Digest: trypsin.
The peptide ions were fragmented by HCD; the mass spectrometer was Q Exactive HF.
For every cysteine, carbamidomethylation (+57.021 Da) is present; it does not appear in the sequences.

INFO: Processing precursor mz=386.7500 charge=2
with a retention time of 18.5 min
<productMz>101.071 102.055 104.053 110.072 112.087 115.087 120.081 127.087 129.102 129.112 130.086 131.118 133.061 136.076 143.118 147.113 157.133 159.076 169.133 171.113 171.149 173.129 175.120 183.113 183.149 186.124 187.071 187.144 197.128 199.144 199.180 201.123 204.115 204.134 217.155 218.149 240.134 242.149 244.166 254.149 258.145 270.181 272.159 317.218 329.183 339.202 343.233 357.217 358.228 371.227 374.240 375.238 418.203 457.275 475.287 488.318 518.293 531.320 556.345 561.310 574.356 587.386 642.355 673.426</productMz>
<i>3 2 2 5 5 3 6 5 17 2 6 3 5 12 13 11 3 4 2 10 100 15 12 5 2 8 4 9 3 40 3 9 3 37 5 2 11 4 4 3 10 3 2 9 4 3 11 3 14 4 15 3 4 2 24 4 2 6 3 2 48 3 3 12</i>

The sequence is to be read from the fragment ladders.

The precursor ion at m/z 386.7500 carries charge 2+, so its neutral mass is 771.485 Da.

We read the y series from the C-terminus, starting from water plus a proton (19.018):
y1 147.113: +128.095 = K
y2 204.134: +57.021 = G
y3 317.218: +113.084 = L/I
y4 374.240: +57.022 = G
y5 475.287: +101.047 = T
y6 574.356: +99.069 = V
y7 673.426: +99.070 = V
Final y -> MH+: 99.07 = V

The matching sequence is VVVTGIGK, which has a calculated mass of 771.485 Da. The steps do not tell L from I, so the letters chosen there are not shown by the ladders.

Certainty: high, 99%
Ion assignments: 129.102 y1-H2O; 130.086 y1-NH3; 143.118 internal GI-CO; 147.113 y1; 159.076 internal TG; 171.113 internal GI; 171.149 a2; 173.129 internal VT-CO; 183.113 internal VT-H2O; 186.124 y2-H2O; 199.144 b2; 201.123 internal VT; 204.134 y2; 240.134 internal VTG-H2O; 254.149 internal TGI-H2O; 258.145 internal VTG; 272.159 internal TGI; 317.218 y3; 329.183 internal TGIG; 357.217 y4-NH3; 371.227 internal VTGI; 374.240 y4; 457.275 y5-H2O; 475.287 y5; 556.345 y6-H2O; 574.356 y6; 673.426 y7